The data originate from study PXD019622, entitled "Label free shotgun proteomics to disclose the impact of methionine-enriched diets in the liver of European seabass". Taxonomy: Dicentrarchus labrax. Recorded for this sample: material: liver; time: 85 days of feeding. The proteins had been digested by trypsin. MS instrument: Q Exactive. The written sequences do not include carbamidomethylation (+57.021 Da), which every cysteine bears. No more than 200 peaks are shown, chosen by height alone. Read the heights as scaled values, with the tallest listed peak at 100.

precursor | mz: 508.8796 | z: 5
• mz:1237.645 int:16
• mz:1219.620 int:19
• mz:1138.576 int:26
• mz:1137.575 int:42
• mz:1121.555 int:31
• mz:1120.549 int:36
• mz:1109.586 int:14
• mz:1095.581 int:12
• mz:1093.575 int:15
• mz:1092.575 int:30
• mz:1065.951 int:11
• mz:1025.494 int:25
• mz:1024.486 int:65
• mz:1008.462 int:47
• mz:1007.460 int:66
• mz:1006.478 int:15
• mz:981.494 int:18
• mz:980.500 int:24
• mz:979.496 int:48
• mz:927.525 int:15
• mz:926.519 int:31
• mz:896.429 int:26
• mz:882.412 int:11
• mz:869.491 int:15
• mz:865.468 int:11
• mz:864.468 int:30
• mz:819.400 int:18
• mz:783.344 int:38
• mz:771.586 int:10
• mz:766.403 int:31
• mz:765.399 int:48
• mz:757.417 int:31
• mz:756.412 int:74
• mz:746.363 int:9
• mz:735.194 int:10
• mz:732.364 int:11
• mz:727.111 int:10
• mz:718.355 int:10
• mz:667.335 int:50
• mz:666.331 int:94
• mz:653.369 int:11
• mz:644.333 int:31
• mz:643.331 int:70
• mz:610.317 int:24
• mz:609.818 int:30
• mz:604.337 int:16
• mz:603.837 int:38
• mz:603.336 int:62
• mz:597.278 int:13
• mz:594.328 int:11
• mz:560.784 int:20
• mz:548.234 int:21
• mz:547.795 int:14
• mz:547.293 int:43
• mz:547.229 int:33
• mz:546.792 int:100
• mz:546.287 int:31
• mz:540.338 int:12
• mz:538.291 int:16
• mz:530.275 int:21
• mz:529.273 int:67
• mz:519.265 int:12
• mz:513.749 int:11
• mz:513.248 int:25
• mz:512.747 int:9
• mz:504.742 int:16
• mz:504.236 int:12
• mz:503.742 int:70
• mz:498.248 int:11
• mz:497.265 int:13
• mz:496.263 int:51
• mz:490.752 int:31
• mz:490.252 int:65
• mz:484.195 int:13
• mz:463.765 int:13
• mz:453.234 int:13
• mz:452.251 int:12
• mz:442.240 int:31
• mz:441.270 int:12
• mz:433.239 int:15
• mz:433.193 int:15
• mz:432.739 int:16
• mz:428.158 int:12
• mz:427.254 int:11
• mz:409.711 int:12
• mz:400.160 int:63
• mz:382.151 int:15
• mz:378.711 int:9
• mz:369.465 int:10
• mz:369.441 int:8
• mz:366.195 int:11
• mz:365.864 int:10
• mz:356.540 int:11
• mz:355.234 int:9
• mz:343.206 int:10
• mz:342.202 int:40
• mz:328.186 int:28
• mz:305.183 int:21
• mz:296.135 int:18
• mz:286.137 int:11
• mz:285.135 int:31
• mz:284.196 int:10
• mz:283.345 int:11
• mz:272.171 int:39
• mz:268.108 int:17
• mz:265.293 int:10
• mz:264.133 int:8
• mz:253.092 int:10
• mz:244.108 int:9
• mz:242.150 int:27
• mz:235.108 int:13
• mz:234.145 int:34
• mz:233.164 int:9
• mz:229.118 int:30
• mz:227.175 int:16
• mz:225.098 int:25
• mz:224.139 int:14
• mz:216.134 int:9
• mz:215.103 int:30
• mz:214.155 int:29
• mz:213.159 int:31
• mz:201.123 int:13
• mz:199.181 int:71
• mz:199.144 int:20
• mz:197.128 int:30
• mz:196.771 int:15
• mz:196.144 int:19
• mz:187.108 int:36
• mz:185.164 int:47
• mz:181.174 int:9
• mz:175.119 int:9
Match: QLLDAAHSMGIVVLLDVVHSHASK
Certainty: very strong, 99%
Mods: none | Molecular formula: C112H186N32O33S | Precursor mass error: +1.4 ppm | Intensity explained: 64% | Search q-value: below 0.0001 | From protein: 1,4-alpha-glucan branching enzyme (gbe1b, A0A8C4IFP1) | Organism: Dicentrarchus labrax | Neutral mass: 2539.362 Da
Fragment ions: 234.145 (y2) | 305.183 (y3) | 442.240 (y4) | 529.273 (y5) | 666.331 (y6) | 765.399 (y7) | 864.468 (y8) | 432.739 (y8++) | 979.496 (y9) | 490.252 (y9++) | 1092.575 (y10) | 546.792 (y10++) | 603.336 (y11++) | 242.150 (b2) | 355.234 (b3) | 1024.486 (b10) | 512.747 (b10++) | 1137.575 (b11) | 216.134 (y2-H2O) | 224.139 (b2-H2O) | 452.251 (b4-H2O) | 453.234 (b4-NH3) | 594.328 (b6-H2O) | 732.364 (b7-NH3) | 366.195 (b7-H2O++) | 819.400 (b8-NH3) | 409.711 (b8-H2O++) | 1006.478 (b10-H2O) | 1007.460 (b10-NH3) | 503.742 (b10-H2O++) | 504.236 (b10-NH3++) | 1120.549 (b11-NH3) | 1219.620 (b12-NH3) | 609.818 (b12-H2O++) | 1109.586 (b21-H2O++) | 214.155 (a2) | 185.164 (internal IV-CO) | 187.108 (internal DV-CO) | 199.144 (internal VV) | 199.181 (internal LL-CO) | 201.123 (internal LD-CO) | 213.159 (internal IV) | 215.103 (internal DV) | 225.098 (internal HS) | 227.175 (internal LL) | 229.118 (internal LD) | 296.135 (internal AHS) | 328.186 (internal LDV) | 342.202 (internal LLD) | 427.254 (internal LDVV) | 433.193 (internal HSHA) | 441.270 (internal VLLD) | 343.206 (internal LLD isotope) | 433.239 (y8++ isotope) | 490.752 (y9++ isotope) | 530.275 (y5 isotope) | 547.293 (y10++ isotope) | 547.795 (y10++ 2nd isotope) | 603.837 (y11++ isotope) | 604.337 (y11++ 2nd isotope) | 610.317 (b12-H2O++ isotope) | 667.335 (y6 isotope) | 766.403 (y7 isotope) | 865.468 (y8 isotope) | 980.500 (y9 isotope) | 1008.462 (b10-NH3 isotope) | 1025.494 (b10 isotope) | 1093.575 (y10 isotope) | 1121.555 (b11-NH3 isotope) | 1138.576 (b11 isotope)